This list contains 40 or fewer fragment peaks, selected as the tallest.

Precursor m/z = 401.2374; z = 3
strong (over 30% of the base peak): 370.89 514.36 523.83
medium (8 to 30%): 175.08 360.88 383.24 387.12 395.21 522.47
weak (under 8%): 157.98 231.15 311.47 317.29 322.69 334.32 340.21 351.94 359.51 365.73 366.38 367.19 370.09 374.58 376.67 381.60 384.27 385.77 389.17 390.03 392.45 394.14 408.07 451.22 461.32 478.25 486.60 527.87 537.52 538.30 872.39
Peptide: (tmtpro)-RPSGIPDR
Posterior probability: 0.95
Mods: a TMTpro tag on the N-terminus
Monoisotopic mass: 1200.6900 Da
Precursor error: +0.3 ppm
Explained intensity: 51%
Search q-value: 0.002
Observed mass: 1200.690 Da
Residues the ladder does not order: S3-G4, P6-D7
Fragment ions:
175.08 → y1
322.69 → y6²⁺
351.94 → b4²⁺
370.89 → y7²⁺
387.12 → y3
395.21 → precursor-H2O³⁺
461.32 → b1
514.36 → b7²⁺

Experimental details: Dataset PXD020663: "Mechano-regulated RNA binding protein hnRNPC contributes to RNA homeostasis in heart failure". The sample is from Homo sapiens. The proteins underwent trypsin digestion. Fragmentation: CID; instrument: Orbitrap Fusion Lumos. Fragment masses are of low resolution, good to about 0.5 m/z.